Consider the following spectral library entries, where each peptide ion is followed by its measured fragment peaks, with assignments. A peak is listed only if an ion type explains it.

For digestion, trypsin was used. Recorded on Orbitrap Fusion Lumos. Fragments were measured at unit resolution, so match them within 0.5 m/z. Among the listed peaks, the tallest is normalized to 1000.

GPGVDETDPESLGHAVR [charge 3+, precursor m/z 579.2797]
	155.07/57 (b2)
	175.10/37 (y1)
	212.17/101 (b3)
	274.22/33 (y2)
	283.19/272 (a4)
	311.23/77 (b4)
	345.27/73 (y3)
	370.39/79 (y7^2)
	483.46/765 (y9^2)
	539.35/404 (y5)
	543.03/726 (b11^2)
	560.49/254 (y16^3)
	573.50/97 (prec-H2O^3)
	591.52/135 (y11^2)
	652.43/266 (y6)
	656.01/170 (y12^2)
	704.64/111 (y13-H2O^2)
	713.62/521 (y13^2)
	739.50/357 (y7)
	771.39/184 (b8)
	791.58/263 (y15^2)
	868.52/144 (y8 or b9)
	947.58/43 (y9-H2O)
	965.55/862 (y9)
	997.38/36 (b10)
	1066.53/85 (b11-H2O)
	1080.54/218 (y10)
	1084.59/1000 (b11)
	1181.66/138 (y11)
Confidence: 99%

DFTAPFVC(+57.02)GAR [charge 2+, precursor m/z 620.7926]
	235.21/104 (a2)
	246.27/34 (y2)
	263.16/67 (b2)
	346.25/181 (b3-H2O)
	364.21/71 (b3)
	403.95/191 (y7^2)
	407.22/20 (a4)
	417.30/78 (b4-H2O)
	463.33/43 (y4)
	562.39/61 (y5)
	709.45/75 (y6)
	789.44/43 (y7-NH3)
	806.46/1000 (y7)
	877.50/182 (y8)
	978.53/188 (y9)
	995.53/33 (b9)
Confidence: 99%

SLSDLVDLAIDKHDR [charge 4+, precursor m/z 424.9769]
	157.16/94 (y1-H2O)
	173.20/365 (a2)
	175.12/154 (y1)
	201.18/333 (b2)
	278.27/77 (y4^2)
	288.23/49 (b3)
	290.20/57 (y2)
	335.84/129 (y5^2)
	385.23/211 (b4-H2O)
	392.39/318 (y6^2)
	403.31/244 (b4)
	413.29/45 (b8-H2O^2)
	427.66/813 (y7^2)
	484.48/407 (y8^2)
	488.31/173 (a5)
	498.33/195 (b5-H2O)
	516.30/222 (b5)
	533.01/168 (y9-H2O^2)
	541.99/1000 (y9^2)
	555.32/361 (y4)
	591.54/341 (y10^2)
	648.09/188 (y11^2)
	652.32/42 (y5-H2O)
	670.36/787 (y5)
	705.55/68 (y12^2)
	730.46/43 (b7)
	783.44/476 (y6)
	854.45/523 (y7)
	967.58/52 (y8)
	1082.59/122 (y9)
Confidence: 99%

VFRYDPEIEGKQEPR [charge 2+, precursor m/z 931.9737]
	175.22/16 (y1)
	272.23/108 (y2)
	403.31/36 (b3)
	664.37/17 (b5-NH3)
	681.40/708 (b5)
	714.47/77 (y6)
	809.10/28 (y13^2)
	843.54/32 (y7)
	907.49/62 (b7)
	956.58/56 (y8)
	1020.64/27 (b8)
	1121.68/40 (a9)
	1149.60/86 (b9)
	1164.59/54 (y10-H2O)
	1182.65/1000 (y10)
	1206.70/23 (b10)
	1279.64/27 (y11-H2O)
	1297.69/53 (y11)
	1334.68/36 (b11)
	1460.70/81 (y12)
	1563.85/75 (a13)
	1574.81/16 (b13-NH3)
	1591.83/260 (b13)
Confidence: 99%

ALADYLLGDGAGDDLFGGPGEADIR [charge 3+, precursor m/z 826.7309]
	603.60/68 (y5)
	629.60/26 (b6-H2O)
	647.66/163 (b6)
	660.55/130 (y6)
	757.66/348 (y7)
	760.62/126 (b7)
	796.61/35 (y8-H2O)
	814.60/304 (y8)
	817.64/32 (b8)
	854.55/29 (y9-NH3)
	871.63/1000 (y9)
	932.64/55 (b9)
	989.66/44 (b10)
	1000.64/29 (y10-H2O)
	1018.62/554 (y10)
	1042.65/28 (b11-H2O)
	1060.66/66 (b11)
	1117.70/24 (b12)
	1131.68/66 (y11)
	1246.72/43 (y12)
	1347.70/217 (b14)
	1418.73/55 (y14)
Confidence: 99%